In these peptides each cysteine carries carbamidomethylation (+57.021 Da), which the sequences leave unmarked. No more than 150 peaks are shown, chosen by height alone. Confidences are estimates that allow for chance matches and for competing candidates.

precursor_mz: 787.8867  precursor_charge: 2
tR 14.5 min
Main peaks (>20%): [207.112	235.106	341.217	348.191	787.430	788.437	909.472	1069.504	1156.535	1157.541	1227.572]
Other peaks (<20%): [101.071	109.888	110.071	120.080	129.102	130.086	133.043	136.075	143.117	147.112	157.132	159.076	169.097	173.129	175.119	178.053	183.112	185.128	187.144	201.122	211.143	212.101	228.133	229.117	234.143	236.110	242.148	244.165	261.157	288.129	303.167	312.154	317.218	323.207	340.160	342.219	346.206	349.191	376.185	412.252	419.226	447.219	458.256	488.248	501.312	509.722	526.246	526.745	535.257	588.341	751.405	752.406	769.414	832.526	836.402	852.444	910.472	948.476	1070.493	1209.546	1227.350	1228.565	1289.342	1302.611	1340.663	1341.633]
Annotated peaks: 175.119 y1, 501.312 y4, 588.341 y5, 751.405 y6, 909.472 y8, 1069.504 y9, 535.257 y9++, 1156.535 y10, 1227.572 y11, 1340.663 y12, 235.106 b2, 348.191 b3, 419.226 b4, 526.246 y9-H2O++, 526.745 y9-NH3++, 488.248 b5-H2O, 207.112 a2, 157.132 int. IA-CO, 159.076 int. AS, 185.128 int. IA, 228.133 int. NL, 261.157 int. FI, 120.080 Imm-F, 133.043 Imm-C(cam), 136.075 Imm-Y, 236.110 b2 isotope, 349.191 b3 isotope, 752.406 y6 isotope, 910.472 y8 isotope, 1157.541 y10 isotope, 1228.565 y11 isotope
Leading candidate: SFIASCGTYSNLVR (99%)
Elemental formula: C68H107N19O22S; Precursor error: +1.9 ppm; Intensity explained: 55%; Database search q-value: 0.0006; Taxon: Dictyostelium discoideum; Order not fixed by the main ion series: S1-F2, G7-T8, N11-V13

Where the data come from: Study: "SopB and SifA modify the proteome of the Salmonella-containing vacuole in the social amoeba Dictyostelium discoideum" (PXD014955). Organisms in this study: Dictyostelium discoideum and Salmonella enterica subsp. enterica serovar Typhimurium str. 14028S. Vacuole-enriched fractions run on NuPAGE 4-12% gel, each lane cut into 10 slices, reduced, alkylated, in-gel trypsin digestion, C18 desalting; nano-LC (EASY-nLC 1000, 15 cm C18, 30 min gradient) on Q Exactive Plus, DDA top-10 HCD. Experimental condition: fraction: gel slice 4. Enzyme used for proteolysis: trypsin. Fragmentation used: HCD.